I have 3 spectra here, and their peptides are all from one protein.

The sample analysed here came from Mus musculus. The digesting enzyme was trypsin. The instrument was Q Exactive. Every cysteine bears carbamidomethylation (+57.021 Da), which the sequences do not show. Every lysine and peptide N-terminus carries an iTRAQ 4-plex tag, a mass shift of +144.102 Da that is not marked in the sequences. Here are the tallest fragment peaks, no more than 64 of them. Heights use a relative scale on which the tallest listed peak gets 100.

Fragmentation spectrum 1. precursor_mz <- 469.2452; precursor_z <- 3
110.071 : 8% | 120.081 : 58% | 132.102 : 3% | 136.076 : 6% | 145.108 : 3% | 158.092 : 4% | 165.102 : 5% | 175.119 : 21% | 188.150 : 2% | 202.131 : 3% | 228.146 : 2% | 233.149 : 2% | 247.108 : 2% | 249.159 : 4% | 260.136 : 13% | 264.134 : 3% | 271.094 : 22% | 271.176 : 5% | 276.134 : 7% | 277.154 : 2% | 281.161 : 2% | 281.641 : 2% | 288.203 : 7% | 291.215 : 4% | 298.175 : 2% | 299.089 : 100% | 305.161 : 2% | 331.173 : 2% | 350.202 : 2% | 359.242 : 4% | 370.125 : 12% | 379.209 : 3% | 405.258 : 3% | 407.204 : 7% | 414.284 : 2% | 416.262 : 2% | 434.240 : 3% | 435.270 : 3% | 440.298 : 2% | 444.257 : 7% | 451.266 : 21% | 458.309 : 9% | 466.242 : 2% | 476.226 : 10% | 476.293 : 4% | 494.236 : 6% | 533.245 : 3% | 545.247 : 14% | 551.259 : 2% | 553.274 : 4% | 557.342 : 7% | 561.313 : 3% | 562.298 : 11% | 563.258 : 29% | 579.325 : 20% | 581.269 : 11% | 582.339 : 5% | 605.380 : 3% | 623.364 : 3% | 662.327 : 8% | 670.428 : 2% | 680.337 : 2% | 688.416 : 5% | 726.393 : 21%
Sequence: DFSSVFQYLR (confident, 99%)
Assigned peaks: 120.081 is imm. F; 136.076 is imm. Y; 145.108 is intact tag; 158.092 is y1-NH3; 175.119 is y1; 249.159 is int(YL-CO); 260.136 is b1; 271.176 is y2-NH3; 276.134 is int(FQ); 277.154 is int(YL); 288.203 is y2; 379.209 is a2; 407.204 is b2; 434.240 is y3-NH3; 451.266 is y3; 466.242 is a3; 476.226 is b3-H2O; 494.236 is b3; 553.274 is a4; 561.313 is y4-H2O; 562.298 is y4-NH3; 563.258 is b4-H2O; 579.325 is y4; 581.269 is b4; 662.327 is b5-H2O; 680.337 is b5; 726.393 is y5

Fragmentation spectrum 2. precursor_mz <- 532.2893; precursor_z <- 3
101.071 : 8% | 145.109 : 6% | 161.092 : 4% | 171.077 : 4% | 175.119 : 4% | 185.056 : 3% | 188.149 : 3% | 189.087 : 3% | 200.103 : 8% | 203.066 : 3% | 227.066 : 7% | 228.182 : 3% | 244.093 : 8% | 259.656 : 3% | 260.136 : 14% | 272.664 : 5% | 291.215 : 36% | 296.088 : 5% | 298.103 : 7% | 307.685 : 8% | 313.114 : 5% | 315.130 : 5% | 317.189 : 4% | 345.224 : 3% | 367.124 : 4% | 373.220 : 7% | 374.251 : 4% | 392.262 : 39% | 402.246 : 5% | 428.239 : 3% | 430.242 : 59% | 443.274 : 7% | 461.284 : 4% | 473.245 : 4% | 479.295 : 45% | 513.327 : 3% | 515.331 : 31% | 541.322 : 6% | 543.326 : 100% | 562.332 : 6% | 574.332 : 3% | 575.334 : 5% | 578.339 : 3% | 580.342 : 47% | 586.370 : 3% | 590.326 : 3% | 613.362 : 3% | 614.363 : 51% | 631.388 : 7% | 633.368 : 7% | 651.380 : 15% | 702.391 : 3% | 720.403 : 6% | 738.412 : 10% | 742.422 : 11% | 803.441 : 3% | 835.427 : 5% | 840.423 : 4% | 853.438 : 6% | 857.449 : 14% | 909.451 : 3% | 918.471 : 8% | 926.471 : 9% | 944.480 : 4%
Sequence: DLGLAQDSATSTK (confident, 99%)
Assigned peaks: 101.071 is imm. Q; 145.109 is intact tag; 161.092 is int(TS-CO); 171.077 is int(TS-H2O); 185.056 is int(DS-H2O); 189.087 is int(TS); 200.103 is int(AQ); 203.066 is int(DS); 244.093 is int(QD); 260.136 is b1; 291.215 is y1; 315.130 is int(AQD); 317.189 is y5-H2O²⁺; 345.224 is a2; 373.220 is b2; 374.251 is y2-H2O; 392.262 is y2; 402.246 is a3; 430.242 is b3; 461.284 is y3-H2O; 479.295 is y3; 515.331 is a4; 543.326 is b4; 562.332 is y4-H2O; 580.342 is y4; 586.370 is a5; 614.363 is b5; 633.368 is y5-H2O; 651.380 is y5; 720.403 is y6-H2O; 738.412 is y6; 742.422 is b6; 835.427 is y7-H2O; 840.423 is b7-NH3; 853.438 is y7; 857.449 is b7; 926.471 is b8-H2O; 944.480 is b8

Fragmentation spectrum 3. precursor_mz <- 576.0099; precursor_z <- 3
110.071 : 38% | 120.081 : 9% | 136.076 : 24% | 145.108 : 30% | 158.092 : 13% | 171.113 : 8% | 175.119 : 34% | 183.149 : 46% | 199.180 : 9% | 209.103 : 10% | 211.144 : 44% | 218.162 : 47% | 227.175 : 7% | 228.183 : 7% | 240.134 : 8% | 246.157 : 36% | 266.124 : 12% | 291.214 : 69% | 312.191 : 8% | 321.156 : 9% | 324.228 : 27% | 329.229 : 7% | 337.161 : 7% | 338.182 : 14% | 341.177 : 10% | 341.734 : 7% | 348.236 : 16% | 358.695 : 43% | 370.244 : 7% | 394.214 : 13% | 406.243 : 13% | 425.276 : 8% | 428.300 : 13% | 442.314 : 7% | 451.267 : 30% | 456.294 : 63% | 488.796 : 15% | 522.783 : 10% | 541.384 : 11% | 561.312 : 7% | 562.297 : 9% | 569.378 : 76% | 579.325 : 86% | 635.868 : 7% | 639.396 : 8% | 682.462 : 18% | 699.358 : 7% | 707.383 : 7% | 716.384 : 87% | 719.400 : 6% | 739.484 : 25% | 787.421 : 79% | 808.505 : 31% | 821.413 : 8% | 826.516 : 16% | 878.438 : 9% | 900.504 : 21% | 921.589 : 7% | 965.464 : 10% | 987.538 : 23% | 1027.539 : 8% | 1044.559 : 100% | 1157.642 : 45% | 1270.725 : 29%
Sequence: TPILLGSLAHQIYR (confident, 99%)
Assigned peaks: 110.071 is imm. H; 136.076 is imm. Y; 145.108 is intact tag; 158.092 is y1-NH3; 171.113 is int(LG); 175.119 is y1; 183.149 is int(PI-CO); 199.180 is int(IL-CO); 209.103 is int(AH); 211.144 is int(PI); 218.162 is a1; 227.175 is int(IL); 246.157 is b1; 266.124 is int(HQ); 321.156 is y2-NH3; 324.228 is int(PIL); 337.161 is int(AHQ); 338.182 is y2; 358.695 is y5²⁺; 394.214 is y6²⁺; 428.300 is a3; 451.267 is y3; 456.294 is b3; 522.783 is y9²⁺; 541.384 is a4; 561.312 is y4-H2O; 562.297 is y4-NH3; 569.378 is b4; 579.325 is y4; 635.868 is y11²⁺; 682.462 is b5; 699.358 is y5-NH3; 716.384 is y5; 739.484 is b6; 787.421 is y6; 808.505 is b7-H2O; 826.516 is b7; 900.504 is y7; 921.589 is b8-H2O; 987.538 is y8; 1027.539 is y9-NH3; 1044.559 is y9; 1157.642 is y10; 1270.725 is y11

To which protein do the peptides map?
3-hydroxyisobutyrate dehydrogenase, mitochondrial (Hibadh, Q99L13).

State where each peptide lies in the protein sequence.
DLGLAQDSATSTK (284-296), TPILLGSLAHQIYR (297-310), DFSSVFQYLR (321-330).

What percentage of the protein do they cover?
Of 335 residues, they cover 37 (11%).